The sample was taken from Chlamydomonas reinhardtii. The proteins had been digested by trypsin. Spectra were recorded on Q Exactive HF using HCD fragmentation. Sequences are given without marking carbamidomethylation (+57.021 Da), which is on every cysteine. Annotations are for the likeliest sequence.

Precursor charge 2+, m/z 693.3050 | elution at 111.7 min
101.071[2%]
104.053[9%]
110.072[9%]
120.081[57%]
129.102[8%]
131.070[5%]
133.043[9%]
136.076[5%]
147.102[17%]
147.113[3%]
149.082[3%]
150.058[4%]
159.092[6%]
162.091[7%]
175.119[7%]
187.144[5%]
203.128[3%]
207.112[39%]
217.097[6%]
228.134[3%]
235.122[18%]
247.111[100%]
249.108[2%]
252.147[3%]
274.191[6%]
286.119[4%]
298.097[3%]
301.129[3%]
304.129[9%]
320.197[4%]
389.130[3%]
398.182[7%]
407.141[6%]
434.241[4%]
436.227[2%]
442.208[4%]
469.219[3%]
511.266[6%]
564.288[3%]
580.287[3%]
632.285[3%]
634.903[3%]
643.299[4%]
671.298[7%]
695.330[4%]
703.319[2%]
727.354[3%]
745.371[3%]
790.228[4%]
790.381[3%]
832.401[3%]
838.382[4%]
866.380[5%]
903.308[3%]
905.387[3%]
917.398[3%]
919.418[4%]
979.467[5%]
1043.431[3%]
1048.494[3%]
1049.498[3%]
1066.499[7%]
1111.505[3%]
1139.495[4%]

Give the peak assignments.
104.053 (imm M) | 110.072 (imm H) | 120.081 (imm F) | 133.043 (imm C(cam)) | 136.076 (imm Y) | 150.058 (y(1)) | 207.112 (a(2)) | 217.097 (b(2)-18) | 247.111 (y(2)) | 301.129 (internal HY) | 304.129 (b(3)-18) | 389.130 (y(3)-18) | 398.182 (internal PHY) | 407.141 (y(3)) | 469.219 (internal SFPH) | 511.266 (internal PHYL) | 671.298 (internal PHYLC) | 703.319 (b(6)) | 838.382 (a(7)) | 866.380 (b(7)) | 917.398 (y(7)) | 979.467 (b(8)) | 1111.505 (a(9)) | 1139.495 (b(9))

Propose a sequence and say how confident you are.
FSSFPHYLCPM
Estimated confidence: very strong, 99%
Runners-up: none